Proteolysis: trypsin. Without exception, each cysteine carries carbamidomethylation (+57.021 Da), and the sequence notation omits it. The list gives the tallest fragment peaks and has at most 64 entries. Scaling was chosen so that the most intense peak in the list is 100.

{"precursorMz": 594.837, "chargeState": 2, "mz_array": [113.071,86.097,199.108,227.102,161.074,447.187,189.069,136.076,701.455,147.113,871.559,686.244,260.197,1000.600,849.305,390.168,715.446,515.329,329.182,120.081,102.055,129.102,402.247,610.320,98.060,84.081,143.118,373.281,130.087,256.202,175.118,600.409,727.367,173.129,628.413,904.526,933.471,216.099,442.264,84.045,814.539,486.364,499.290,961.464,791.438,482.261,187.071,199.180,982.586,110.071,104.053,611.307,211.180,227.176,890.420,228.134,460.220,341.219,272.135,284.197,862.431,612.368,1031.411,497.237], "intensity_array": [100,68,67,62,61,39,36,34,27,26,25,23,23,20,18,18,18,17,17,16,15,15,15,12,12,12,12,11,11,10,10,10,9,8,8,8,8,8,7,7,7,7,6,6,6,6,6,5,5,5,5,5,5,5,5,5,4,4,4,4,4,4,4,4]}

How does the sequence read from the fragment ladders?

The precursor appears at m/z 594.837 with charge 2+; its neutral mass is 1187.659 Da.

y ions read from the C-terminal end; the starting point is water plus a proton (19.018):
y1 147.113: +128.095 = K
y2 260.197: +113.084 = L/I
y3 373.281: +113.084 = L/I
y4 486.364: +113.083 = L/I
y5 600.409: +114.045 = N
y6 701.455: +101.046 = T
y7 814.539: +113.084 = L/I
y8 871.559: +57.020 = G
y9 1000.600: +129.041 = E
Last y -> MH+ (whole peptide): 188.07 = possibly G + M, or S + T (order not shown)

Reading, N- to C-terminus: [gap 188.07]EGLTNLLLK (unresolved stretches are given as masses). Each L may be isoleucine.

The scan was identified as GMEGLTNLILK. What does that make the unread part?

Gap 188.07 -> GM (188.062)
Whole peptide: calculated 1187.658 Da, measured 1187.659.

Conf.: high
Identified fragments: 84.045 (imm(E-H2O)); 84.081 (imm(K-NH3)); 86.097 (imm(L/I)); 102.055 (imm(E)); 104.053 (imm(M)); 129.102 (y1-H2O); 130.087 (y1-NH3); 147.113 (y1); 161.074 (a2); 189.069 (b2); 260.197 (y2); 329.182 (LTN internal); 341.219 (NLI internal); 373.281 (y3); 442.264 (LTNL internal); 486.364 (y4); 600.409 (y5); 701.455 (y6); 814.539 (y7); 871.559 (y8); 982.586 (y9-H2O); 1000.600 (y9)